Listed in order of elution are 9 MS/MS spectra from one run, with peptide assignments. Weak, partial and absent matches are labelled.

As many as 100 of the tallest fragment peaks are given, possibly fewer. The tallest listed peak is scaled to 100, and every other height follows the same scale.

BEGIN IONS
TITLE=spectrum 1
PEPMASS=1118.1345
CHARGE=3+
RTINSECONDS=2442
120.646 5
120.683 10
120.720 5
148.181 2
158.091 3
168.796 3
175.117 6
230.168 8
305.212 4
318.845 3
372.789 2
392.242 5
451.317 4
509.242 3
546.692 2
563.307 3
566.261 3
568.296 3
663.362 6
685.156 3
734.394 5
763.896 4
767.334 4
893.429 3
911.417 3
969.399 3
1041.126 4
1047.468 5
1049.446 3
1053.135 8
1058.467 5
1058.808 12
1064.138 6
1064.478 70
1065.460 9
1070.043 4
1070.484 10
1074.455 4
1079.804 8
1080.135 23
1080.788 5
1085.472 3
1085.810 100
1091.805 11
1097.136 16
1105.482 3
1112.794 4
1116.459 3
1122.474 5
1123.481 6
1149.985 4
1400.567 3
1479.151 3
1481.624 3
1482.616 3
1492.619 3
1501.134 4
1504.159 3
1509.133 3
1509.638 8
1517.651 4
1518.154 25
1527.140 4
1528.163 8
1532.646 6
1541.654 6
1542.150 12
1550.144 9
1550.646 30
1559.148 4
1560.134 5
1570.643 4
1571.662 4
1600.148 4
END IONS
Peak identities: y1 175.117 | y5 509.242 | y6 566.261 | y9 767.334 | y13 1065.460 | y14 1122.474 | y19 1570.643 | b1 392.242 | b3 563.307 | y1-NH3 158.091 | b7-H3PO4 893.429 | prec-H3PO4 3+ 1085.472 | cleaved tag 305.212 | y14 M+1 1123.481
First choice: (tmtpro)-SGNFGGS(ph)RNM(ox)GGPYGGGNYGPGGSGGSGGYGGR (leaning) or (tmtpro)-SGNFGGSRNM(ox)GGPY(ph)GGGNYGPGGSGGSGGYGGR (doubtful)
Too few site-determining ions to place the modification firmly.

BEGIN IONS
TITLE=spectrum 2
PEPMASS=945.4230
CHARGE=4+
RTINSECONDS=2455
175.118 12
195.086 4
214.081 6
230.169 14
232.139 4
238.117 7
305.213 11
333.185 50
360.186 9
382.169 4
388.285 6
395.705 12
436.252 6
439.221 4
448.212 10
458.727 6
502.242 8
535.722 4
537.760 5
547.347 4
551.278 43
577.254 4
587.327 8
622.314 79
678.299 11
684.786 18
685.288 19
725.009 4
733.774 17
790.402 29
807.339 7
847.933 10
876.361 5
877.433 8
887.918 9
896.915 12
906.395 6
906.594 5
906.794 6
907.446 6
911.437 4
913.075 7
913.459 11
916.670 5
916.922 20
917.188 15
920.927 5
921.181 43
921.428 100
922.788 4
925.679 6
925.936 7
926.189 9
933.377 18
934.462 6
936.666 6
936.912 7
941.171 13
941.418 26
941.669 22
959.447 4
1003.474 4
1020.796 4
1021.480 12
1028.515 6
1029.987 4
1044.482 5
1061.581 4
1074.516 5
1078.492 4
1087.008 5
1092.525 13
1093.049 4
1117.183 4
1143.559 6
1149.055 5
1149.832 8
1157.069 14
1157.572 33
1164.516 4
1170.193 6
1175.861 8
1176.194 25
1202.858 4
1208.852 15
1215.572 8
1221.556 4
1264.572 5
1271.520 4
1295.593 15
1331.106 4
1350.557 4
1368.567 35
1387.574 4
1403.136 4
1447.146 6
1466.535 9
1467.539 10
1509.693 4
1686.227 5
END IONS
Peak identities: y1 175.118 | y2 232.139 | y3 333.185 | y4 448.212 | y5 577.254 | y6 678.299 | y7 807.339 | y14 1466.535 | y14 2+ 733.774 | b1 436.252 | b2 551.278 | b3 622.314 | b5 790.402 | b6 877.433 | b7 934.462 | b8 1021.480 | b9 1092.525 | b13 1509.693 | b15 2+ 1028.515 | b17 2+ 1157.069 | y8-H3PO4 876.361 | y9-H3PO4 933.377 | y10-H3PO4 2+ 535.722 | y13-H3PO4 1271.520 | y14-H3PO4 1368.567 | y14-H3PO4 2+ 684.786 | b8-H2O 1003.474 | b9-H2O 1074.516 | prec-H3PO4 4+ 920.927 | prec-NH3 4+ 941.171 | cleaved tag 305.213 | y14-H3PO4 2+ M+1 685.288 | prec-NH3 4+ M+1 941.418 | prec-NH3 4+ M+2 941.669 | b17 2+ M+1 1157.572 | y14 M+1 1467.539
First choice: (tmtpro)-MDAPASGSAC(cam)SGLNK(tmtpro)QEPGGSHGS(ph)ETEDTGR (confident)
Bond coverage: 18 of 30

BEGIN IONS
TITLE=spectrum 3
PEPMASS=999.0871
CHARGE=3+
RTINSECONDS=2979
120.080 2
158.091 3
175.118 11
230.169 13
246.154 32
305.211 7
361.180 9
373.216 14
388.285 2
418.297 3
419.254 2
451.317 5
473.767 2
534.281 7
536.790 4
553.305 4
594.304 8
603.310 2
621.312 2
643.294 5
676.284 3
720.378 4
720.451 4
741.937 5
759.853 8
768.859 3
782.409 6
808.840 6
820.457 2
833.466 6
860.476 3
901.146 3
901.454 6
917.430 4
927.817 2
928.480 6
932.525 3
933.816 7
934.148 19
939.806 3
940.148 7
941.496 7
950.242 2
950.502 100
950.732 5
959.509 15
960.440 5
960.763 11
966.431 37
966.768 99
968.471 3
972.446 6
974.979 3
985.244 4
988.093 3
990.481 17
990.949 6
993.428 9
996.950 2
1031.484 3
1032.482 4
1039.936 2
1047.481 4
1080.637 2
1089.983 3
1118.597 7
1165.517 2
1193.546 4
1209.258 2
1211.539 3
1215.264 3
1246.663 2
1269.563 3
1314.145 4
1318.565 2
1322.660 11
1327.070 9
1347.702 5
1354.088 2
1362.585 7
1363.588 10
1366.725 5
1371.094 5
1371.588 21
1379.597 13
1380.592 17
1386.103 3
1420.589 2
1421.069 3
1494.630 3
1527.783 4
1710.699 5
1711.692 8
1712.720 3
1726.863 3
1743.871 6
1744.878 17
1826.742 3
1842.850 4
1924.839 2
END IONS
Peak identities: y1 175.118 | y2 246.154 | y3 361.180 | y6 676.284 | y8 917.430 | y10 1193.546 | y12 1379.597 | y13 1494.630 | y15 1710.699 | b7 2+ 473.767 | b10 2+ 643.294 | b13 2+ 808.840 | b17 2+ 1039.936 | y1-NH3 158.091 | y12-NH3 1362.585 | b9-H3PO4 2+ 536.790 | b10-H3PO4 2+ 594.304 | b13-H3PO4 2+ 759.853 | b17-H3PO4 2+ 990.949 | b18-H3PO4 2+ 1047.481 | b21-H3PO4 2+ 1211.539 | prec-H3PO4 3+ 966.431 | prec-NH3 3+ 993.428 | imm F 120.080 | cleaved tag 305.211 | prec-H3PO4 3+ M+1 966.768 | y12-NH3 M+1 1363.588 | y12 M+1 1380.592 | y15 M+1 1711.692
First choice: (tmtpro)-GAASQARGS(ph)DSEDGEFEIQAEDDAR (leaning) or (tmtpro)-GAAS(ph)QARGSDSEDGEFEIQAEDDAR (doubtful)
Too few site-determining ions to place the modification firmly.

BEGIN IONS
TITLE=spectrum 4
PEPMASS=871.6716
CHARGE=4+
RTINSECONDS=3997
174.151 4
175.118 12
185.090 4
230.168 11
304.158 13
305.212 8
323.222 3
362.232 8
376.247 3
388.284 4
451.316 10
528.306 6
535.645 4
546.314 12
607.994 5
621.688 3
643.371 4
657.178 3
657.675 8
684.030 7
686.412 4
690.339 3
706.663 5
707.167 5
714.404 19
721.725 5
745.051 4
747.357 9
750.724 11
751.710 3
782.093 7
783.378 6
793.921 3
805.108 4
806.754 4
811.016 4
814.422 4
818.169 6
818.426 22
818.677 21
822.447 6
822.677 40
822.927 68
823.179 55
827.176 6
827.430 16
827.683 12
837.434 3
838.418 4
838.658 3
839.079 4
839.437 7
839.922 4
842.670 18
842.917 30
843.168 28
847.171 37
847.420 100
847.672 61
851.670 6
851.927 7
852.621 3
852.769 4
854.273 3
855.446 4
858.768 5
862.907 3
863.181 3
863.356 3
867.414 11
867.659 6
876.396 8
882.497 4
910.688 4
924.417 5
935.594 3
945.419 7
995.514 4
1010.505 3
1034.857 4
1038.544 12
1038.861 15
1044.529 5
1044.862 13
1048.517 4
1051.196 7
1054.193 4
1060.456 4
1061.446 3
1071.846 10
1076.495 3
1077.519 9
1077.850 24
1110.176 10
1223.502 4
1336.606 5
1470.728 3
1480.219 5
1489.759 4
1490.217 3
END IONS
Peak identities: y1 175.118 | y2 304.158 | y6 690.339 | y7 747.357 | y8 876.396 | y17 3+ 783.378 | b1 362.232 | b3 546.314 | b4 643.371 | b5 714.404 | b7 882.497 | b12 3+ 607.994 | b14 3+ 684.030 | b15 3+ 721.725 | b17 3+ 814.422 | y9-H3PO4 945.419 | y11-H3PO4 1223.502 | b3-H2O 528.306 | b9-H3PO4 1038.544 | a5 686.412 | prec-H3PO4 4+ 847.171 | prec-NH3 4+ 867.414 | cleaved tag 305.212 | prec-H3PO4 4+ M+1 847.420 | prec-H3PO4 4+ M+2 847.672 | prec-NH3 4+ M+1 867.659
First choice: (tmtpro)-GPSPAPASS(ph)PK(tmtpro)REVLYDS(ph)EGLSGEER (leaning) or (tmtpro)-GPSPAPAS(ph)SPK(tmtpro)REVLYDS(ph)EGLSGEER (doubtful)
Too few site-determining ions to place the modification firmly.

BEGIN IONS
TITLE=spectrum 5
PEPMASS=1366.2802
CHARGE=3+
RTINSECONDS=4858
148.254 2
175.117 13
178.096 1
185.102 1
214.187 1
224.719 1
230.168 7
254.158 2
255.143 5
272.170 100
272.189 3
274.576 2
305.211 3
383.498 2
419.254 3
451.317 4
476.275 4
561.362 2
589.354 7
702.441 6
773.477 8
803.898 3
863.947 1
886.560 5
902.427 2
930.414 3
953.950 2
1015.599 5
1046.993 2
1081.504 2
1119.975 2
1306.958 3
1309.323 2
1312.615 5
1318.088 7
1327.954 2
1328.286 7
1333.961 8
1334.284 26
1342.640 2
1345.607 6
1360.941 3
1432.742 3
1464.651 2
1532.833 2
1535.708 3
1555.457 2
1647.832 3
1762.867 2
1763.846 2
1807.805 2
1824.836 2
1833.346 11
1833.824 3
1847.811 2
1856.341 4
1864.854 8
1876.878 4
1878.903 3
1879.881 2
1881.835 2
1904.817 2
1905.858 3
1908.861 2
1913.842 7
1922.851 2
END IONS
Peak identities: y1 175.117 | y2 272.170 | y8 930.414 | y14 2+ 953.950 | b1 419.254 | b2 476.275 | b3 589.354 | b4 702.441 | b5 773.477 | b6 886.560 | b7 1015.599 | b12 1432.742 | b16 1876.878 | y2-H2O 254.158 | y2-NH3 255.143 | b30-NH3 2+ 1904.817 | a3 561.362 | cleaved tag 305.211
First choice: (tmtpro)-NGILAIEGTGSDVDDDM(ox)S(ph)GDEK(tmtpro)QDNESNVDPR (fairly confident)
Bond coverage: 13 of 31; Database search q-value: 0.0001

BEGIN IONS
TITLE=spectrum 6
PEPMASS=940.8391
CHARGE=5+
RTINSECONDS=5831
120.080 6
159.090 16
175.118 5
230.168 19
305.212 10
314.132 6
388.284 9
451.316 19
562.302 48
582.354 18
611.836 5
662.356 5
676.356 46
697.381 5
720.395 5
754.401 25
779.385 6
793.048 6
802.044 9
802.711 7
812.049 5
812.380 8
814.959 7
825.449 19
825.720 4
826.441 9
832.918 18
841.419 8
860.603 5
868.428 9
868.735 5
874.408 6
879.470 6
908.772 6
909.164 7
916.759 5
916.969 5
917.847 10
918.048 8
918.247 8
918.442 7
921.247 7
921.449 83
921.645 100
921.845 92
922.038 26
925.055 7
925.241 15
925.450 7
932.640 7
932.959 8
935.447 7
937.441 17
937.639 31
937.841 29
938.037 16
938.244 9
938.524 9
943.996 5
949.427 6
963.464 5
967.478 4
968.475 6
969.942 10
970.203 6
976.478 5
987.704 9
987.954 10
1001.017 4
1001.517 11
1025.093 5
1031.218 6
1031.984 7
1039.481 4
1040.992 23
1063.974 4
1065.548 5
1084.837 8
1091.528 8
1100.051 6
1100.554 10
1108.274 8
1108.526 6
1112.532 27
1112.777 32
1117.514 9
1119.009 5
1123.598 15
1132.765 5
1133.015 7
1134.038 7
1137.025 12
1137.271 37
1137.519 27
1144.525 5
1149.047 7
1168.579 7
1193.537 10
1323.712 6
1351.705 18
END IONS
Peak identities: y1 451.316 | y2 582.354 | y3 697.381 | y4 754.401 | y5 825.449 | y6 938.524 | y9 2+ 814.959 | y10 2+ 879.470 | y11 2+ 943.996 | y12 2+ 1001.017 | y13 2+ 1065.548 | y14 2+ 1149.047 | y15 3+ 812.049 | b7 1123.598 | b7 2+ 562.302 | b8 2+ 611.836 | b9 1351.705 | b9 2+ 676.356 | b12 2+ 832.918 | b13 2+ 868.428 | b14 2+ 932.959 | b15 2+ 976.478 | b16 2+ 1040.992 | b17 2+ 1134.038 | b18 3+ 802.044 | y14-H3PO4 2+ 1100.051 | y15-H3PO4 2+ 1168.579 | b3-NH3 720.395 | b15-H2O 2+ 967.478 | b16-H2O 2+ 1031.984 | a9 1323.712 | prec-H3PO4 5+ 921.247 | prec-NH3 5+ 937.441 | int. PTD 314.132 | imm F 120.080 | imm W 159.090 | cleaved tag 305.212 | y15 3+ M+1 812.380 | prec-NH3 5+ M+1 937.639 | prec-NH3 5+ M+2 937.841 | prec-NH3 5+ M+3 938.037 | y14-H3PO4 2+ M+1 1100.554
First choice: (tmtpro)-REFITGDVEPTDAESEWHS(ph)ENEEEEK(tmtpro)LAGDMK(tmtpro) (confident)
Bond coverage: 21 of 31; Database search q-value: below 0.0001

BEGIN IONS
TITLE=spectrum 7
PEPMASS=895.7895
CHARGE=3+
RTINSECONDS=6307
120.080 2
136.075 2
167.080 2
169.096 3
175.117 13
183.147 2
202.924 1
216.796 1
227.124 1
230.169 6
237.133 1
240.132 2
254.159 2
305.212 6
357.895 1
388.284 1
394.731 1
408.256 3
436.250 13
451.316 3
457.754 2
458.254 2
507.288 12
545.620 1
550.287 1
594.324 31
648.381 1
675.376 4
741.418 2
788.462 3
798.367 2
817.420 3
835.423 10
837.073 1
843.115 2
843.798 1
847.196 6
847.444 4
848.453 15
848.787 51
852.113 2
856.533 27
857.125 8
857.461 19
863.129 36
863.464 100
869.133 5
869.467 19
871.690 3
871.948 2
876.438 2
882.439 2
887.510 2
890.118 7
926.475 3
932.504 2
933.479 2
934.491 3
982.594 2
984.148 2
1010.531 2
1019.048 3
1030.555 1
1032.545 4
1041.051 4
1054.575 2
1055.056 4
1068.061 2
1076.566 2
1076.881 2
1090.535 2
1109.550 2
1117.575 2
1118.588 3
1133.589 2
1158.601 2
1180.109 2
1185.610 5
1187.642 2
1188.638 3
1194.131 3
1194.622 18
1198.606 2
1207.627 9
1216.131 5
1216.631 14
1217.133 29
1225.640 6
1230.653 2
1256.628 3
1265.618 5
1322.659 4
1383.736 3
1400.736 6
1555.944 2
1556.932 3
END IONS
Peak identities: y1 175.117 | y7 835.423 | y8 934.491 | y10 1187.642 | y10 2+ 594.324 | b1 436.250 | b2 507.288 | b4 675.376 | b5 788.462 | b7 932.504 | b14 2+ 876.438 | y7-H2O 817.420 | y20-H3PO4 2+ 1041.051 | y21-H3PO4 2+ 1076.566 | b12-H3PO4 1400.736 | a1 408.256 | prec-H3PO4 3+ 863.129 | prec-NH3 3+ 890.118 | int. APA 240.132 | imm Y 136.075 | cleaved tag 305.212 | prec-H3PO4 3+ M+1 863.464 | y10 M+1 1188.638
First choice: (tmtpro)-MAPALSGANLTS(ph)PRVPLSAYER (fairly confident)
Bond coverage: 9 of 21

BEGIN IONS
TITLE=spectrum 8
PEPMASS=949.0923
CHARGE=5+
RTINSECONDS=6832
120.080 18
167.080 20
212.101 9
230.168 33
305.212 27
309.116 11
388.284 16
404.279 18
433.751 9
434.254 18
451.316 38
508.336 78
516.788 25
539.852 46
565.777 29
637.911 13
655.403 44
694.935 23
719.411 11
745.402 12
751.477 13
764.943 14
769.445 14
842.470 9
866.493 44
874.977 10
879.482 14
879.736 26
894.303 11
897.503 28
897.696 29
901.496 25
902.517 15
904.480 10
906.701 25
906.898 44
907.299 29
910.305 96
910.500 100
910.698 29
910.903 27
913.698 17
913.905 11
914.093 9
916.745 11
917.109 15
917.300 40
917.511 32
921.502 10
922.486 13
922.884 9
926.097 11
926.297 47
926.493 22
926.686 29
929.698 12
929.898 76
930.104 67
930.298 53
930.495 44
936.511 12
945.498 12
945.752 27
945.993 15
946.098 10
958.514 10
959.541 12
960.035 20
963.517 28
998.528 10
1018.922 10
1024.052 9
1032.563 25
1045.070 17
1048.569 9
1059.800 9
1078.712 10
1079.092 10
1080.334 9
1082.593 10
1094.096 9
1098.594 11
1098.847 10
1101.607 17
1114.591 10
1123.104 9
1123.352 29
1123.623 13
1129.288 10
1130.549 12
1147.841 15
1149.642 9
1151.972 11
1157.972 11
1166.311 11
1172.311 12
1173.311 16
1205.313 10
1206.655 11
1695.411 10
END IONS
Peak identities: y1 451.316 | y2 508.336 | y3 655.403 | y4 769.445 | y5 866.493 | y5 2+ 433.751 | y7 1130.549 | y7 2+ 565.777 | b1 404.279 | b4 1078.712 | b4 2+ 539.852 | b6 2+ 637.911 | b7 2+ 694.935 | b8 2+ 751.477 | b12 2+ 959.541 | y7-H3PO4 1032.563 | y7-H3PO4 2+ 516.788 | b14-NH3 2+ 1045.070 | b15-NH3 2+ 1101.607 | prec-H2O 5+ 945.498 | imm F 120.080 | cleaved tag 305.212 | b12 2+ M+1 960.035
First choice: (tmtpro)-VLK(tmtpro)EPVNLEGDDTSLIHGK(tmtpro)IPS(ph)EM(ox)PS(ph)PNFGK(tmtpro) (tentative) or (tmtpro)-VLK(tmtpro)EPVNLEGDDTS(ph)LIHGK(tmtpro)IPSEM(ox)PS(ph)PNFGK(tmtpro) (doubtful) or (tmtpro)-VLK(tmtpro)EPVNLEGDDT(ph)SLIHGK(tmtpro)IPSEM(ox)PS(ph)PNFGK(tmtpro) (doubtful)
Too few site-determining ions to place the modification firmly.

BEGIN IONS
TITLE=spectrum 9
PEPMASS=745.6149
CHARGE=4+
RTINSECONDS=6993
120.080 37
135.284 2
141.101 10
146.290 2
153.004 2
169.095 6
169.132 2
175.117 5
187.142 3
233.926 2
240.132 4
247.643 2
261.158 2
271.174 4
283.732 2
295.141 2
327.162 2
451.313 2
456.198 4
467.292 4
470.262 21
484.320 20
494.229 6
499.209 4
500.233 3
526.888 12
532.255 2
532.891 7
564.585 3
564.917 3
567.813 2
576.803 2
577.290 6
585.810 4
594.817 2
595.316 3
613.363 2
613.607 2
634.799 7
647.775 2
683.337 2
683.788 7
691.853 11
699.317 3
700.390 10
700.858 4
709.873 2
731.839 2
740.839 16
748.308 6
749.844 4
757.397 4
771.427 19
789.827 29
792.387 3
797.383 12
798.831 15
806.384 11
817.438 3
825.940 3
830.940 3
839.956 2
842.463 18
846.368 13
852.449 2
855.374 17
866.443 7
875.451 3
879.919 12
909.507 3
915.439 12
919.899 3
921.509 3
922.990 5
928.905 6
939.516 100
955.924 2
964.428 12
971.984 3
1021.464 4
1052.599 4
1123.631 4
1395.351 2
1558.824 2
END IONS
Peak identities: y1 175.117 | y4 484.320 | y5 613.363 | y6 700.390 | y7 771.427 | y8 842.463 | y9 939.516 | y9 2+ 470.262 | y10 1052.599 | y11 1123.631 | b9 2+ 683.788 | b9 3+ 456.198 | b10 2+ 748.308 | b10 3+ 499.209 | b11 2+ 798.831 | b11 3+ 532.891 | b12 2+ 855.374 | b13 2+ 928.905 | b14 2+ 964.428 | y2-NH3 271.174 | y4-NH3 467.292 | y9-H2O 921.509 | b8-H3PO4 2+ 577.290 | b9-H3PO4 2+ 634.799 | b10-H3PO4 2+ 699.317 | b11-H3PO4 2+ 749.844 | b11-H2O 2+ 789.827 | b12-H3PO4 2+ 806.384 | b12-H2O 2+ 846.368 | b13-H3PO4 2+ 879.919 | b13-H2O 2+ 919.899 | b14-H3PO4 2+ 915.439 | b15-H3PO4 2+ 971.984 | int. PA-CO 141.101 | int. PA 169.095 | int. PAA 240.132 | int. LF 261.158 | int. PAAS 327.162 | imm F 120.080
First choice: (tmtpro)-RRGSS(ph)GS(ph)VDETLFALPAASEPVIR (doubtful) or (tmtpro)-RRGS(ph)S(ph)GSVDETLFALPAASEPVIR (doubtful) or (tmtpro)-RRGS(ph)SGS(ph)VDETLFALPAASEPVIR (doubtful)
Too few site-determining ions to place the modification firmly.

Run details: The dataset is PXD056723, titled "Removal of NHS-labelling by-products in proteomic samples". Species in the dataset: Homo sapiens and Bos taurus. Enzyme used for proteolysis: trypsin. Recorded with HCD fragmentation (instrument: Orbitrap Ascend).